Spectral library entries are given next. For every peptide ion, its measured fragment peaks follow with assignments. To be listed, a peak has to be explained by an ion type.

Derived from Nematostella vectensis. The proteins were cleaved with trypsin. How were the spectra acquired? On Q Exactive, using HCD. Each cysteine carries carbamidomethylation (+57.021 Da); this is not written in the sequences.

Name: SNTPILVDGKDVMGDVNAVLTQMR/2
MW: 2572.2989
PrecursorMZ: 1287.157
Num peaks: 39
183.149 14 int(PI-CO)
211.144 17 int(PI)
303.129 18 b3
324.228 23 int(PIL)
434.218 14 y3
495.255 13 b5-H2O
513.263 17 b5
535.266 32 y4
538.323 29 int(PILVD)
608.340 38 b6-H2O
609.328 18 b6-NH3
626.350 23 b6
648.349 54 y5
707.409 38 b7-H2O
708.399 24 b7-NH3
725.420 26 b7
747.417 20 y6
818.457 14 y7
840.444 21 b8
932.496 26 y8
974.483 14 y18(2+)
1031.026 32 y19(2+)
1031.557 80 y9
1136.095 95 y21(2+)
1140.591 26 b11
1186.617 26 y22(2+)
1203.615 60 y11
1239.652 23 b12
1278.159 57 p-H2O(2+)
1334.657 58 y12
1370.702 16 b13
1433.721 43 y13
1542.739 21 b15
1548.749 63 y14
1676.851 16 y15
1733.866 92 y16
1848.895 100 y17
1947.968 42 y18
2061.045 22 y19
How sure: 0.99